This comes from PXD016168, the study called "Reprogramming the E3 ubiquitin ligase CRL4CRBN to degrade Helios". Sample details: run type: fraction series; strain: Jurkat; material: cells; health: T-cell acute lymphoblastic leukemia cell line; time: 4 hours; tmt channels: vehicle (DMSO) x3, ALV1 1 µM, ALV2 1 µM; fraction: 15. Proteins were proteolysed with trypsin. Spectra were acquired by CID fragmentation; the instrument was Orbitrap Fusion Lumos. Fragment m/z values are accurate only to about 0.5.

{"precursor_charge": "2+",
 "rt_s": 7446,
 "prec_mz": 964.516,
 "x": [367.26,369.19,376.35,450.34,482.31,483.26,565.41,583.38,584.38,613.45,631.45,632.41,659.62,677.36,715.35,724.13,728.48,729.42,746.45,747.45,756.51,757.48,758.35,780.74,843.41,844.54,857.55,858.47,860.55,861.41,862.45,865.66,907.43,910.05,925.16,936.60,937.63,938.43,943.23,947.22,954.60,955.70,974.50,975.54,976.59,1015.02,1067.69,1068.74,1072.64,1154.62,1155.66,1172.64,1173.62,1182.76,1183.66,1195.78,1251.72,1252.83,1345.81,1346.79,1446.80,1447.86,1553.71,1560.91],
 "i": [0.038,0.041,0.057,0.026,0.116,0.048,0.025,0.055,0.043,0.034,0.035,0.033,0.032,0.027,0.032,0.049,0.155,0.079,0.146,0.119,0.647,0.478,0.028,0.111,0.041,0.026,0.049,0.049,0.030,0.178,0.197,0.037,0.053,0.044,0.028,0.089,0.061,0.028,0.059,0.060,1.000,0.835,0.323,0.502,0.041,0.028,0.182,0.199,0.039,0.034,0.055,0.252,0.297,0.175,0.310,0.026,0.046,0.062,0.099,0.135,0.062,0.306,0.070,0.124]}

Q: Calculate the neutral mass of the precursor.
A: Neutral mass = 2 × (m/z − 1.00728) = 1927.017 Da.

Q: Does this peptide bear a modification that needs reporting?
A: Yes, namely a TMT 6/10/11-plex tag on K16.

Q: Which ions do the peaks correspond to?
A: 369.19 b4, 376.35 y1, 482.31 b5, 483.26 b5 M+1, 565.41 b6-H2O, 583.38 b6, 724.13 y11++, 728.48 b7-H2O, 746.45 b7, 756.51 y5, 780.74 y12++, 843.41 b8-H2O, 844.54 b8-H2O M+1, 857.55 y6, 858.47 y14++, 861.41 b8, 936.60 y7-H2O, 954.60 y7, 974.50 b9, 1067.69 y8, 1154.62 b11-H2O, 1172.64 b11, 1182.76 y9, 1251.72 b12-H2O, 1345.81 y10, 1446.80 y11

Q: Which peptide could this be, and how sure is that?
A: DPGVITYDLPTPPGEK[+229.1629] - high

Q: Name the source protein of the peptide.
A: Valine--tRNA ligase (VARS1, P26640), residues 274 to 289.

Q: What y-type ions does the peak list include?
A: y1, y5, y6, y7, y8, y9, y10, y11, y12 and y14.

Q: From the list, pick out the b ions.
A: b4, b5, b6, b7, b8, b9 and b11.

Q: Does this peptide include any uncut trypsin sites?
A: The peptide contains none.